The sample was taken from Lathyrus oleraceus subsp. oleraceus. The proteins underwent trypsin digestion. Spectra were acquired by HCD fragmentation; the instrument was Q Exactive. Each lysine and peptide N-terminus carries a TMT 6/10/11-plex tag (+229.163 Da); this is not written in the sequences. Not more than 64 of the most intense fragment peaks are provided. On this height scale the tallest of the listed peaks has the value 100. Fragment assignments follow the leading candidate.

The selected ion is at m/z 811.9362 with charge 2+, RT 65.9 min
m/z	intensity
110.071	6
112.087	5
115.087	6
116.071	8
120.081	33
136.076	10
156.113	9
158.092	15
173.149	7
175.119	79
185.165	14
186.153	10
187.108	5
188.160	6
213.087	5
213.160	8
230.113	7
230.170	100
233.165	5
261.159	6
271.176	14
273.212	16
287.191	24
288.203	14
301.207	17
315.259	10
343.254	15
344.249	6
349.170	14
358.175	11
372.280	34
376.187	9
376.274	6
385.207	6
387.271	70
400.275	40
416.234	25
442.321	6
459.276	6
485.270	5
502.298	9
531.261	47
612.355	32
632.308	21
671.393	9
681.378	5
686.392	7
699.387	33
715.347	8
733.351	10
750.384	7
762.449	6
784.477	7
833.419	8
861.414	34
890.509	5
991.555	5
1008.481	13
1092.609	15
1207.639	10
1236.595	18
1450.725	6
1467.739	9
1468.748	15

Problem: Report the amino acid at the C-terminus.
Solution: R, that is, arginine.

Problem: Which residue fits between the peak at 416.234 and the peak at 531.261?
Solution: The separation is 115.027, consistent with aspartate (D) at residue mass 115.027.

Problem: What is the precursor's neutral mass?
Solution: From (m/z − 1.00728) × 2 we get 1621.858 Da.

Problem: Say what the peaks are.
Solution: y1 (175.12), y2 (288.20), y3 (387.27), y4 (502.30), y6 (762.45), y7 (890.51), y8 (991.56), y9 (1092.61), y10 (1207.64), b1 (301.21), b2 (416.23), b3 (531.26), b4 (632.31), b5 (733.35), b6 (861.41), b7 (1008.48), b9 (1236.60), y1-NH3 (158.09), y2-NH3 (271.18), y4-NH3 (485.27), b5-H2O (715.35), a1 (273.21), a6 (833.42), internal VI-CO (185.17), internal VI (213.16), internal TQ (230.11), internal FL-CO (233.17), internal FL (261.16), internal FLD (376.19), imm R-NH3 (112.09), imm F (120.08), tag ion (230.17)

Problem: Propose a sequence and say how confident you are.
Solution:
* ADDTTQFLDVIR (prob. 99%)

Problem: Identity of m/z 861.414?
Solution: You are looking at b6 at m/z 861.414, which corresponds to the first 6 residues (ADDTTQ), charge 1+.

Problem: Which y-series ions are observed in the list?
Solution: y1, y2, y3, y4, y6, y7, y8, y9 and y10.